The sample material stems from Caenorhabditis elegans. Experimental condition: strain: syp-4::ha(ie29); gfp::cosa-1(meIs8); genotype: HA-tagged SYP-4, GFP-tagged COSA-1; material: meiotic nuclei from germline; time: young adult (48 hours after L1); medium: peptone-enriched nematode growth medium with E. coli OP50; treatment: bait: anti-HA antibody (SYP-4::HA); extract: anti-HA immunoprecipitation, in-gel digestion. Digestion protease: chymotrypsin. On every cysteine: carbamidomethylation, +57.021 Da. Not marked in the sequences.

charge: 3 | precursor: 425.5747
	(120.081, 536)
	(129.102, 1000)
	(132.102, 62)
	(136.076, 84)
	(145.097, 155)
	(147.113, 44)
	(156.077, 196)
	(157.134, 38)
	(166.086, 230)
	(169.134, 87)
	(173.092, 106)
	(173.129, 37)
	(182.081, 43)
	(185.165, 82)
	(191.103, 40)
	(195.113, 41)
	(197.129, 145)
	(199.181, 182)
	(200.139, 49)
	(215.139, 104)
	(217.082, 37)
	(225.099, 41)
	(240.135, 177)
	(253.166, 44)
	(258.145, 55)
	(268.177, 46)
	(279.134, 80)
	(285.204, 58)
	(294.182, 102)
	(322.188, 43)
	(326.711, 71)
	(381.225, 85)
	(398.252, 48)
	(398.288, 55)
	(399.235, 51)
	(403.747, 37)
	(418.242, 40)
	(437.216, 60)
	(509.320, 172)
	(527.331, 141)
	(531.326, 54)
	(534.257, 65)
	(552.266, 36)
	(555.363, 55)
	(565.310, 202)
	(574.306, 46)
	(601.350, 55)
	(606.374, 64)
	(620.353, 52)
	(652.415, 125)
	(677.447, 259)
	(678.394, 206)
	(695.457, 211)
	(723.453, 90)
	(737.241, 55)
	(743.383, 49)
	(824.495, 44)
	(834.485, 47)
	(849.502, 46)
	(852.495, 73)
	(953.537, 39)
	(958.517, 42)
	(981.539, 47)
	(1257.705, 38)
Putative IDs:
1) ELRKPVEEKF 99%
Modified residues: none
Chemical formula: C58H95N15O17
Error: -0.6 ppm
Intensity explained: 33%
Bonds covered: 6 of 9
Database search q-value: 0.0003
Protein match: Probable methylcrotonoyl-CoA carboxylase beta chain, mitochondrial (mccc-2, P34385)
Protein positions: 549-558
Stretches of unproven order: E1-R3, P5-V6
Assignments: 166.086 is y1, 294.182 is y2, 552.266 is y4, 399.235 is b3, 527.331 is b4, 723.453 is b6, 852.495 is b7, 981.539 is b8, 534.257 is y4-H2O, 381.225 is b3-H2O, 509.320 is b4-H2O, 606.374 is b5-H2O, 834.485 is b7-H2O, 418.242 is b7-NH3++, 215.139 is a2, 695.457 is a6, 824.495 is a7, 953.537 is a8, 398.288 is internal-LRK, 120.081 is immonium F